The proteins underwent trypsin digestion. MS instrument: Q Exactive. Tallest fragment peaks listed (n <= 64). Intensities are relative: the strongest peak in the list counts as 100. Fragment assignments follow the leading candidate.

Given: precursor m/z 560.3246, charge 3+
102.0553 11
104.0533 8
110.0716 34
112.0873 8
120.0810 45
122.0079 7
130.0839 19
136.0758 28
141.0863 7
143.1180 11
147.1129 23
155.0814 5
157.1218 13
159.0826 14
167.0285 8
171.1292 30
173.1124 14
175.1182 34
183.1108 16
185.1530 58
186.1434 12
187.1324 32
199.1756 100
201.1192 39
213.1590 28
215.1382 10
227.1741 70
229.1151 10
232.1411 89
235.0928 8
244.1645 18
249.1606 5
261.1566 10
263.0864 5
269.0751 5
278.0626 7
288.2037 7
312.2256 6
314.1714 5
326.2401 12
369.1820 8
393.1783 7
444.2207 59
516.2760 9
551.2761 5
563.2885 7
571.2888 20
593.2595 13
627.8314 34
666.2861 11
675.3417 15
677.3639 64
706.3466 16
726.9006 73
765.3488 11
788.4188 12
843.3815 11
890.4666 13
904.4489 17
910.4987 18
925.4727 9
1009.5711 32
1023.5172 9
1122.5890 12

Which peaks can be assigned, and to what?
175.1182 [y1+ +R], 232.1411 [y2+ +G], 444.2207 [y4+ +PD], 571.2888 [y10++], 627.8314 [y11++ +L], 677.3639 [y12++ +V], 726.9006 [y13++ +V], 227.1741 [b2+ +LL], 326.2401 [b3+ +V], 312.2256 [internal-LVV], 112.0873 [R-NH3 immonium]

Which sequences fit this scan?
{"LLVVLLQANRDPDGR": "99%"}

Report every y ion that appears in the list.
y1, y2, y4, y10, y11, y12 and y13.

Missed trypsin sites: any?
Number missed: 1, directly after R10.